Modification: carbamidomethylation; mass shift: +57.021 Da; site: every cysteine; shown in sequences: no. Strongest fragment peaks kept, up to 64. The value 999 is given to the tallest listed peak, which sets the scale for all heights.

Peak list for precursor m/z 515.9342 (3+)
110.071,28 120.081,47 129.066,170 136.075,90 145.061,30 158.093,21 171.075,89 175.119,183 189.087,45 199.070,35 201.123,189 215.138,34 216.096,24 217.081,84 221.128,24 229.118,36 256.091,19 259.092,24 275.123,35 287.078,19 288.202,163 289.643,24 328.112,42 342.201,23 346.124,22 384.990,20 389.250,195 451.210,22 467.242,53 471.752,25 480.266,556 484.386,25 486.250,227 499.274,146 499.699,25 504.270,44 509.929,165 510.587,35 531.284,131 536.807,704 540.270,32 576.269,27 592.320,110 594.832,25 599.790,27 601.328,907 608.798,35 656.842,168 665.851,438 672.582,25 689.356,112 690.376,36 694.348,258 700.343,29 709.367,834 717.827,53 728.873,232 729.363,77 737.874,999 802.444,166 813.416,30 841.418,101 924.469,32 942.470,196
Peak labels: 175.119 (y1 +R), 288.202 (y2 +L), 389.250 (y3 +T), 504.270 (y4 +D), 480.266 (y8++), 536.807 (y9++ +L), 601.328 (y10++ +E), 665.851 (y11++ +E), 709.367 (y12++ +S), 737.874 (y13++ +G), 129.066 (b2 +AG), 216.096 (b3 +S), 158.093 (y1-NH3), 471.752 (y8-NH3++), 592.320 (y10-H2O++), 656.842 (y11-H2O++), 728.873 (y13-H2O++), 729.363 (y13-NH3++), 509.929 (precursor-H2O+++), 145.061 (internal GS), 189.087 (internal SE-CO), 199.070 (internal SE-H2O), 215.138 (internal TL), 217.081 (internal SE), 259.092 (internal EE), 328.112 (internal SEE-H2O), 346.124 (internal SEE)
Putative peptide: AGSEELGLREDTLR - secure
Modifications: none | Monoisotopic mass: 1544.7794 Da | Error: +0.9 ppm | Matched intensity: 72% | Bond coverage: 10 of 13 | Protein match: Bcl-2-like protein 12 (BCL2L12, Q9HB09) | Position in protein: 2-15 | Protein's organism: Homo sapiens | Neutral mass: 1544.781 Da

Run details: Sample: Homo sapiens. The sample was digested using trypsin. The method of fragmentation was HCD.